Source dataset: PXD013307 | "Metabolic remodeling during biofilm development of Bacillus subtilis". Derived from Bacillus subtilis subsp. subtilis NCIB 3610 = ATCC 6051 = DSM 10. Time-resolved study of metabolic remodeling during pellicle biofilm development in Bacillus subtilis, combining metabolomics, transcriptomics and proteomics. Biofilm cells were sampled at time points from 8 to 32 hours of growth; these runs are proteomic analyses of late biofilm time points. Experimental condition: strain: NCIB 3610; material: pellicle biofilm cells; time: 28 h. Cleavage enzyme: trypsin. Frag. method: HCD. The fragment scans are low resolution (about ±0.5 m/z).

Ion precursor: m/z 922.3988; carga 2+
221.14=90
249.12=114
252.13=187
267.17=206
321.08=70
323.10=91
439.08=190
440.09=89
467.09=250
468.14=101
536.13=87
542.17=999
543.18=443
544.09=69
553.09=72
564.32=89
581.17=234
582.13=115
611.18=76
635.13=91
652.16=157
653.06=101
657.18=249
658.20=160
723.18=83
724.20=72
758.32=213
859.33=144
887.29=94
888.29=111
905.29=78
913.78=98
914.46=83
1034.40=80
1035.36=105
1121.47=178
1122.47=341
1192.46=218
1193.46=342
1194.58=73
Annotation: {"542.17": "y4", "657.18": "y5", "887.29": "y7", "1034.40": "y8", "1121.47": "y9", "1192.46": "y10", "467.09": "b4", "581.17": "b5", "652.16": "b6", "723.18": "b7", "321.08": "y2-NH3", "635.13": "b6-NH3", "439.08": "a4", "553.09": "a5", "543.18": "y4 isotope", "582.13": "b5 isotope"}
Putative IDs: {"AEEHNAASFTEDGFYR": "very high, 99%"}
Modifications: none
Molecular formula: C80H110N22O29
Bond coverage: 8 of 15
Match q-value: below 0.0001
Species: Bacillus subtilis
Residues the ladder does not order: A1-H4, T10-E11, G13-R16